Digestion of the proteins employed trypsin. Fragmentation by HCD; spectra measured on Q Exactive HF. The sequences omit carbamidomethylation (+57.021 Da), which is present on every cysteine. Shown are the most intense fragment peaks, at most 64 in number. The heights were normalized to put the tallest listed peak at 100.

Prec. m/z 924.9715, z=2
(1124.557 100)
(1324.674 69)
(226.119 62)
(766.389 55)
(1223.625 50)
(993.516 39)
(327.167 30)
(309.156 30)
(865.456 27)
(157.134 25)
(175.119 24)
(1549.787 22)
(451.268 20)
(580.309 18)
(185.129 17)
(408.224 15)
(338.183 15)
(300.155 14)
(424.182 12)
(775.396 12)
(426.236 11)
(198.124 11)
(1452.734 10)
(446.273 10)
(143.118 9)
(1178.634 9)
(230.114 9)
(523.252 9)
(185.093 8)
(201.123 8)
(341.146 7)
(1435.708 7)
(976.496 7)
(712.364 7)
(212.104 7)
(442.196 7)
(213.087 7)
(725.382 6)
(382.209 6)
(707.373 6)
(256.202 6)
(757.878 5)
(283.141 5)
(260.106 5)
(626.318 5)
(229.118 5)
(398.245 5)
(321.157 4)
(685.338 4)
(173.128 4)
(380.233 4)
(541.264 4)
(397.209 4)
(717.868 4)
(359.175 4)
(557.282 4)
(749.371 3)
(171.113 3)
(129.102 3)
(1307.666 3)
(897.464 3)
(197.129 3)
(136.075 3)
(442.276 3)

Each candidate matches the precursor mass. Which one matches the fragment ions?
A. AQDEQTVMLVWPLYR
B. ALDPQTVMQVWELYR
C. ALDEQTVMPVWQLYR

Best fit: B
Matched b and y ions by option: 3 for A, 18 for B and 7 for C.

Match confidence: 99%
Peaks accounted for: 136.075: imm(Y), 157.134: a2, 173.128: int(TV-CO), 175.119: y1, 185.093: int(DP-CO), 185.129: b2, 198.124: int(PQ-CO), 201.123: int(TV), 212.104: int(QT-H2O), 213.087: int(DP), 226.119: int(PQ), 229.118: int(LD), 230.114: int(QT), 260.106: int(MQ), 300.155: b3, 309.156: int(PQT-H2O), 321.157: y2-NH3, 327.167: int(PQT), 338.183: y2, 341.146: int(DPQ), 359.175: int(VMQ), 397.209: b4, 426.236: int(PQTV), 442.196: int(DPQT), 451.268: y3, 580.309: y4, 626.318: b6, 685.338: int(PQTVMQ), 707.373: b7-H2O, 717.868: y11-H2O++, 725.382: b7, 766.389: y5, 775.396: y12++, 865.456: y6, 976.496: y7-NH3, 993.516: y7, 1124.557: y8, 1223.625: y9, 1324.674: y10, 1435.708: y11-NH3, 1452.734: y11, 1549.787: y12